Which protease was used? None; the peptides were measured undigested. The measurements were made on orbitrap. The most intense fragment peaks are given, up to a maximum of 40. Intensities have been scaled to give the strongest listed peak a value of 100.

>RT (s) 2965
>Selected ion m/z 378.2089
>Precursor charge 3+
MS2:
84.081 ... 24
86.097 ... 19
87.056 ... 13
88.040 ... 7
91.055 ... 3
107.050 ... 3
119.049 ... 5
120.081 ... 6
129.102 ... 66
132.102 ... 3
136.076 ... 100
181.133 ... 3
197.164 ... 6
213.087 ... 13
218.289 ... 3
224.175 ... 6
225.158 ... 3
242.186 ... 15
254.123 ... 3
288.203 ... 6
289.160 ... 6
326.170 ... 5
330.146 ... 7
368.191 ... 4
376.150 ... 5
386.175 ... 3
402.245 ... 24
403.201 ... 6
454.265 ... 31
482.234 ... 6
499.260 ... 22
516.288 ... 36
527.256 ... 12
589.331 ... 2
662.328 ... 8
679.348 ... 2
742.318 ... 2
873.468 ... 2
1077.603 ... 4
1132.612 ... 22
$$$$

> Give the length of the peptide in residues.
Residues: 9.

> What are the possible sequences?
* KLPDYNNRL, probability 0.99

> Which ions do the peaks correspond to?
84.081 (immonium K-NH3), 86.097 (immonium L/I), 87.056 (immonium N), 88.040 (immonium D), 132.102 (y1), 136.076 (immonium Y), 213.087 (int PD), 224.175 (b2-H2O), 225.158 (b2-NH3), 242.186 (b2), 288.203 (y2), 326.170 (int LPD), 376.150 (int PDY), 402.245 (y3), 454.265 (b4), 499.260 (y4-NH3), 516.288 (y4), 662.328 (y5-NH3), 679.348 (y5), 1132.612 (parent)

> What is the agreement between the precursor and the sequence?
Expected m/z 378.2085; deviation +1.1 ppm.

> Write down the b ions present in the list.
b2 and b4.

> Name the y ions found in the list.
y1, y2, y3, y4 and y5.

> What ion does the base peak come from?
You are looking at immonium Y at m/z 136.076, which corresponds to the immonium ion of tyrosine.